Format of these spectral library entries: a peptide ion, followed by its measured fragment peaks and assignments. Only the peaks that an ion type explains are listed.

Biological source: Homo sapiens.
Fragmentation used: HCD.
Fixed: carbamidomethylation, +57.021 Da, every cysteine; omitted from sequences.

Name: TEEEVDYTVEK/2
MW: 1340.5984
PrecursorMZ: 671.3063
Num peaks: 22
102.055 275 imm(E)
129.102 395 y1-H2O
130.086 165 y1-NH3
136.075 481 imm(Y)
147.113 175 y1
201.123 113 TV internal
203.102 999 a2
213.087 66 b2-H2O
231.097 791 b2
241.081 151 EE-H2O internal
258.144 66 y2-H2O
259.092 143 EE internal
276.155 175 y2
360.141 98 b3
375.224 106 y3
476.272 208 y4
489.183 51 b4
639.331 165 y5
754.358 153 y6
853.423 157 y7
982.467 152 y8
1111.514 196 y9
Estimated confidence: 0.99

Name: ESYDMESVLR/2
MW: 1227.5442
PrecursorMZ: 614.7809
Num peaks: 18
136.076 999 imm(Y)
175.119 330 y1
189.087 68 a2
199.072 206 b2-H2O
217.082 71 b2
223.108 74 SY-CO internal
251.105 53 SY internal
279.098 183 YD internal
288.204 111 y2
362.134 62 b3-H2O
387.273 100 y3
474.302 780 y4
477.161 584 b4-H2O
603.346 828 y5
716.381 72 y6-H2O
734.385 730 y6
849.413 843 y7
1012.477 387 y8
Estimated confidence: 0.99